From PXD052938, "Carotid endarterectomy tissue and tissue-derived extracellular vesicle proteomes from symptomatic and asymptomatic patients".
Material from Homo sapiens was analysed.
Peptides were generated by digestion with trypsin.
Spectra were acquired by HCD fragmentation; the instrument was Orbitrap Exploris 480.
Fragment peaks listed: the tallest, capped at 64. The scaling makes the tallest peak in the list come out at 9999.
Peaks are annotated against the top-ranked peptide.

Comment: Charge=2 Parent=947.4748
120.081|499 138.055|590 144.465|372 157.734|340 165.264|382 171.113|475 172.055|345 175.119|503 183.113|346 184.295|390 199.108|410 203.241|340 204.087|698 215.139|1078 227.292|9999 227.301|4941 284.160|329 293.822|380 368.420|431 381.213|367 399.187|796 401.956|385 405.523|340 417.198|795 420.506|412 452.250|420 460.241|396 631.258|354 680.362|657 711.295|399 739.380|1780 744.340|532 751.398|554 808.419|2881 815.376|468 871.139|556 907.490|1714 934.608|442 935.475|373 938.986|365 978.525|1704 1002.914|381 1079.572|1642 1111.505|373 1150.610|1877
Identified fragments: {"y(3) +SFK": 381.213, "y(4) +A": 452.250, "y(6) +VE": 680.362, "y(7) +A": 751.398, "y(8) +G": 808.419, "y(9) +V": 907.490, "y(10) +A": 978.525, "y(11) +T": 1079.572, "y(12) +A": 1150.610, "y(15)++ +PTE": 739.380, "b(2) +IT": 215.139, "b(4) +SD": 417.198, "b(7) +PTE": 744.340, "b(8) +A": 815.376, "b(3)-H2O": 284.160, "b(4)-H2O": 399.187, "internal AV": 171.113, "internal PT": 199.108, "immonium F": 120.081}
Peptide matches:
1) ITSDPTEATAVGAVEASFK | 0.99
Modified residues: none
Precursor mass error: -0.9 ppm
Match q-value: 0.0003
From protein: Pyruvate kinase PKM (PKM, P14618)
Specificity: one end was not made by the enzyme